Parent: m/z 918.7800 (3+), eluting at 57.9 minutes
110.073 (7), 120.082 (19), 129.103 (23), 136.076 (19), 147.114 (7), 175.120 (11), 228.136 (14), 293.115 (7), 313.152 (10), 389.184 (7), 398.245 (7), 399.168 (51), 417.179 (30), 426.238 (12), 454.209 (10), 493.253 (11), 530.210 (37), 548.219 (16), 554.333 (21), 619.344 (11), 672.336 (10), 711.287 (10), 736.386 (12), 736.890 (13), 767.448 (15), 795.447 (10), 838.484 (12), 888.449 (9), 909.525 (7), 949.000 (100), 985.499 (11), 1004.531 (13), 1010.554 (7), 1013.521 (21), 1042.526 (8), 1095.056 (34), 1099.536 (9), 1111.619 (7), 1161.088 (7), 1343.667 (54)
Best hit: Q[Deamidated]AFSMYEPGSALKPFGGPPGDELTTR 65%; alternatively QAFSMYEPGSALKPFGGPPGDELTTR as its M+1 isotope 25%
Either deamidation, or the instrument picked a heavier isotope.
From protein: ARF GTPase-activating protein GIT1 (GIT1, Q9Y2X7)
Precursor neutral mass: 2753.318 Da
Ion assignments (top candidate):
175.120: y1
619.344: y5
888.449: y8
985.499: y9
493.253: y9++
1042.526: y10
1099.536: y11
1343.667: y13
672.336: y13++
736.386: y14++
949.000: y19++
1013.521: y20++
1095.056: y21++
417.179: b4-H2O
548.219: b5-H2O
711.287: b6-H2O
293.115: int. YE
313.152: int. PGSA
426.238: int. PGSAL
554.333: int. PGSALK
120.082: immonium F
136.076: immonium Y
736.890: y14++ 13C

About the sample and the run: Species: Homo sapiens. Protein digestion was performed with trypsin. Fragmentation was carried out by HCD.